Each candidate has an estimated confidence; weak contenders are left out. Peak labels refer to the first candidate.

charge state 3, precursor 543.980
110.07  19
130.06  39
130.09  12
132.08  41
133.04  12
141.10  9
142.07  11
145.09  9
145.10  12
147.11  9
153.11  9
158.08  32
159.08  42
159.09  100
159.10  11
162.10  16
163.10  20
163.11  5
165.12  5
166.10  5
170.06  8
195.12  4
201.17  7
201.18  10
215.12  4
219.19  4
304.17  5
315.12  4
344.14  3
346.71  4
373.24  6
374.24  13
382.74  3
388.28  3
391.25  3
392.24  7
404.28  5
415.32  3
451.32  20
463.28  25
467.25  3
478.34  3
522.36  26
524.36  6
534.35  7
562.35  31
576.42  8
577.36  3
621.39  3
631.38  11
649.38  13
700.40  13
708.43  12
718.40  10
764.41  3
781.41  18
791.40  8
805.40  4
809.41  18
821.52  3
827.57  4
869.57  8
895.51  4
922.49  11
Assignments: y1 (451.32), y2 (522.36), y3 (708.43), y4 (821.52), b1 (392.24), b2 (463.28), b3 (562.35), b4 (649.38), b5 (809.41), b6 (922.49), b5-H2O (791.40), a3 (534.35), a4 (621.39), a5 (781.41), C(cam) immonium (133.04), W immonium (159.09)
Leading candidate: (itraq8)-SAVSC(cam)LWAK(itraq8)
Probability: 99%
Modified residues: an iTRAQ 8-plex tag on the N-terminus, carbamidomethylation on C5 and an iTRAQ 8-plex tag on K9 | Elemental formula: C59[13C]14H120N18[15N]2O19S | Intensity explained: 40% | Observed mass: 1628.918 Da | Residues whose order the peaks leave open: none

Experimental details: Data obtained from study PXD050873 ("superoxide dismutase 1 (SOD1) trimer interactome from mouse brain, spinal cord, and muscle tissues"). Species of origin: Mus musculus. Conditions of this sample: genotype: wild type; material: skeletal muscle; extract: bead-bound proteins from SOD1 pull-down. The enzyme used for digestion was trypsin. Data were collected on 5800 TOF/TOF.